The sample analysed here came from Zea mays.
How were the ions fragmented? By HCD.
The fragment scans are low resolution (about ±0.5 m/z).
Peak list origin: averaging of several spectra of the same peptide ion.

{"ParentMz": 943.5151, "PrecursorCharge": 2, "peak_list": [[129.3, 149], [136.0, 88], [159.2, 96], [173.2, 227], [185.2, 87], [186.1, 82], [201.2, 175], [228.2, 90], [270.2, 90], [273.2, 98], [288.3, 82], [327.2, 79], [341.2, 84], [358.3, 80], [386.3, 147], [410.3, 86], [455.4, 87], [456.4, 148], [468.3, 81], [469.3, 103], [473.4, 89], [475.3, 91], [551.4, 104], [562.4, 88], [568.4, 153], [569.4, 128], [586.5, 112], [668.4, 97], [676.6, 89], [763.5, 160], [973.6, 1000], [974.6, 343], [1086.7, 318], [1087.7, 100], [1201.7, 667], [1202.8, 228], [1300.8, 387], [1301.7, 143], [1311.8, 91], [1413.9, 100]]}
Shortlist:
#1 TVSANLVDLPLSNSGSALK | 99%
Formula: C81H140N22O29; Explained intensity: 76%; Order not shown by the fragments: T1-V2, A4-N5, P10-L11, G15-K19
Assigned peaks: [(973.6, "y10"), (1201.7, "y12"), (1300.8, "y13"), (974.6, "y10 M+1"), (1086.7, "y11"), (1202.8, "y12 M+1"), (173.2, "a2"), (201.2, "b2"), (763.5, "y8"), (568.4, "b6-H2O"), (456.4, "b5-NH3"), (1301.7, "y13 M+1"), (586.5, "b6"), (1413.9, "y14"), (1087.7, "y11 M+1"), (668.4, "b7-NH3"), (475.3, "y5"), (270.2, "b3-H2O"), (676.6, "y7"), (473.4, "b5"), (562.4, "y6"), (455.4, "b5-H2O"), (341.2, "b4-H2O"), (288.3, "b3")]